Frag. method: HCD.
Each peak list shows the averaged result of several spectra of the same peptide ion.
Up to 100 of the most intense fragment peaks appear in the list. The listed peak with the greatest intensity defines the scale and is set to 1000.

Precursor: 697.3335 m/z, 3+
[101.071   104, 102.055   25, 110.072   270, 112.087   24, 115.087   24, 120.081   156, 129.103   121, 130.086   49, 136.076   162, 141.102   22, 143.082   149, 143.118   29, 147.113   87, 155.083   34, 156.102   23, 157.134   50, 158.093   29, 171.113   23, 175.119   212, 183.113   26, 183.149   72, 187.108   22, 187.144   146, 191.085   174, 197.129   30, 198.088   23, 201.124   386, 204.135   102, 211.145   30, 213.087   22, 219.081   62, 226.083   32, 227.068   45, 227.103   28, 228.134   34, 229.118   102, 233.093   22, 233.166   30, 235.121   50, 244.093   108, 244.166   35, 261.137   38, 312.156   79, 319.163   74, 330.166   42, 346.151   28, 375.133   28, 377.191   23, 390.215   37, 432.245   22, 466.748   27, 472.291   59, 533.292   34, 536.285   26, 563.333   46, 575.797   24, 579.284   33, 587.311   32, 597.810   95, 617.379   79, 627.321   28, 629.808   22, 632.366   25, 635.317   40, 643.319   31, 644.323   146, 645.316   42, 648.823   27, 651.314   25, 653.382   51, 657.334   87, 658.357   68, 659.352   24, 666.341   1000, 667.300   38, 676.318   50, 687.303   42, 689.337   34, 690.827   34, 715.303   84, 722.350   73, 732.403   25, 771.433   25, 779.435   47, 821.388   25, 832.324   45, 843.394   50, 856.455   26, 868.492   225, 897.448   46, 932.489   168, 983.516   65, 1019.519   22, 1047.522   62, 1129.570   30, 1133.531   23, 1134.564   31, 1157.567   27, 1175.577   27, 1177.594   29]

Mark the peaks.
[(147.11, "y1 +K"), (204.14, "y2 +G"), (319.16, "y3 +D"), (432.25, "y4 +I"), (533.29, "y5 +T"), (632.37, "y6 +V"), (779.44, "y7 +F"), (390.22, "y7 2+"), (932.49, "y8 +H(ox)"), (466.75, "y8 2+"), (229.12, "b2 +DI"), (330.17, "b3 +T"), (129.10, "y1-H2O"), (130.09, "y1-NH3"), (187.11, "y2-NH3"), (312.16, "b3-H2O"), (201.12, "a2"), (102.06, "imm(E)"), (110.07, "imm(H)"), (120.08, "imm(F)")]

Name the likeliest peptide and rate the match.
1. DITLTSTC(cam)EHH(ox)FVTIDGK, very high, 98%

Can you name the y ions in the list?
y1, y2, y3, y4, y5, y6, y7 and y8.

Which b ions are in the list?
b2 and b3.